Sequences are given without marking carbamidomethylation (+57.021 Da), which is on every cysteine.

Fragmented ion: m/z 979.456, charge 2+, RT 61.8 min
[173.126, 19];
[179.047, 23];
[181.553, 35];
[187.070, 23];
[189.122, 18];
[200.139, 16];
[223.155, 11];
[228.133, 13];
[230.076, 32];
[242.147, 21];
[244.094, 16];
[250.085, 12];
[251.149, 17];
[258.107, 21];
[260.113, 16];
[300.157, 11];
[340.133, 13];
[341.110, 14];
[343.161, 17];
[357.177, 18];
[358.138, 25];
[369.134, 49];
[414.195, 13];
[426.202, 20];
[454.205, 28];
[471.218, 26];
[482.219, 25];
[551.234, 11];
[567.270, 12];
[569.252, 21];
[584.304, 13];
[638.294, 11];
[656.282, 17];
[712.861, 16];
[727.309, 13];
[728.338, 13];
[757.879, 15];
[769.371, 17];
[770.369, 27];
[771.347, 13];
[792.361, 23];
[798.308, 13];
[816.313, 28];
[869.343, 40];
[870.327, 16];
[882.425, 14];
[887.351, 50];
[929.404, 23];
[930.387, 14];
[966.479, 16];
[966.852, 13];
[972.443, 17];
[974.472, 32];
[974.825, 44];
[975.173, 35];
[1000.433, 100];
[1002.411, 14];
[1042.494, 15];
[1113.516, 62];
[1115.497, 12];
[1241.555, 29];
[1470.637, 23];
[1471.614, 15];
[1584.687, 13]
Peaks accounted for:
mz,ion
189.12,y2
369.13,b3
482.22,b4
569.25,b5
816.31,b7
887.35,b8
1000.43,b9
1113.52,b10
1470.64,b13
792.36,b14++
357.18,y4-H2O
584.30,y6-H2O
551.23,b5-H2O
798.31,b7-H2O
869.34,b8-H2O
727.31,b13-NH3++
972.44,a9
258.11,internal ADA
300.16,internal IAD
343.16,internal DNI
358.14,internal QDN
414.20,internal DNIA
471.22,internal LQDN
Rank 1: ACHLSCSALLQDNIADAV
Probability: 0.99
Close rivals: nothing close
PTMs: only the fixed ones
Bonds covered: 10 of 17
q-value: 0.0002
Protein match: Lysozyme C (LYZ, P61626)
Location: 94-111
Organism: Homo sapiens
Order taken from the database: A1-H3, C6-S7, Q11-N13, A15-D16, A17-V18

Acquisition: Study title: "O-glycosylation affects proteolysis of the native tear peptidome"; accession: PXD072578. The material is from Homo sapiens. Experimental condition: material: tear fluid; extract: endogenous peptides (10 kDa filtrate). The samples were not digested with a protease. Data were collected with HCD fragmentation on Orbitrap Eclipse.